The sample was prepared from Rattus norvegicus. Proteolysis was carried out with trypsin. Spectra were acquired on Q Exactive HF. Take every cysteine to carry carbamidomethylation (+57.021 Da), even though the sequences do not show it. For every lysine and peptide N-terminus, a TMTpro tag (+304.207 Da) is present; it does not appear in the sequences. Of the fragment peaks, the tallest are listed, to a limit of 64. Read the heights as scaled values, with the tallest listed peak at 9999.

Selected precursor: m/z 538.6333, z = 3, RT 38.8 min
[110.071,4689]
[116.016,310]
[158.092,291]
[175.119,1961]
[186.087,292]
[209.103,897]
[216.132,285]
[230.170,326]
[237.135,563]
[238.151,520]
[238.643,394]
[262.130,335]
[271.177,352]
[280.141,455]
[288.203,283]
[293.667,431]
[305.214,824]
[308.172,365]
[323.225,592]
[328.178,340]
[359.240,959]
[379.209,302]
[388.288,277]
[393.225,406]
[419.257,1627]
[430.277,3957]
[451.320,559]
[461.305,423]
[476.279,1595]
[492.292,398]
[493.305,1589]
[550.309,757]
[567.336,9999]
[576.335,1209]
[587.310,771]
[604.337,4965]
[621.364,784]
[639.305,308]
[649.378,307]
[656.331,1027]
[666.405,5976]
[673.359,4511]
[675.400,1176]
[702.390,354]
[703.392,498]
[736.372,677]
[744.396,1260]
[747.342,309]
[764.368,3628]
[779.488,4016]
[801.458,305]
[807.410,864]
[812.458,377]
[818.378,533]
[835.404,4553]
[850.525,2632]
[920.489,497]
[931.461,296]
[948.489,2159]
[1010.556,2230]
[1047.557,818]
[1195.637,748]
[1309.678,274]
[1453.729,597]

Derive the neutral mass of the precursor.
The value is 1612.878 Da, the product of (m/z − 1.00728) and 3.

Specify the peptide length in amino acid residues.
12 amino acid residues.

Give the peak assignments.
175.119 is y1 +R | 288.203 is y2 +L | 359.240 is y3 +A | 430.277 is y4 +A | 567.336 is y5 +H | 666.405 is y6 +V | 779.488 is y7 +L | 850.525 is y8 +A | 1010.556 is y9 +C | 1195.637 is y11 +GQ | 419.257 is b1 +N | 476.279 is b2 +G | 604.337 is b3 +Q | 764.368 is b4 +C | 835.404 is b5 +A | 948.489 is b6 +L | 1047.557 is b7 +V | 158.092 is y1-NH3 | 271.177 is y2-NH3 | 550.309 is y5-NH3 | 649.378 is y6-NH3 | 587.310 is b3-NH3 | 747.342 is b4-NH3 | 818.378 is b5-NH3 | 931.461 is b6-NH3 | 736.372 is a4 | 807.410 is a5 | 920.489 is a6 | 186.087 is internal GQ | 209.103 is internal HA | 237.135 is internal VH | 280.141 is internal HAA | 308.172 is internal VHA | 379.209 is internal VHAA | 393.225 is internal HAAL | 110.071 is H immonium | 305.214 is tag ion

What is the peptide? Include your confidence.
NGQCALVHAALR
Match confidence: 99%

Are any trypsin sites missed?
There are none.

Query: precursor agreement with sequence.
m/z calculated: 538.6337. Resulting error: -0.7 ppm.

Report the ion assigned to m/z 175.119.
m/z 175.119: y1, the last residue (R), charge 1+.

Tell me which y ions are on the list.
y1, y2, y3, y4, y5, y6, y7, y8, y9 and y11.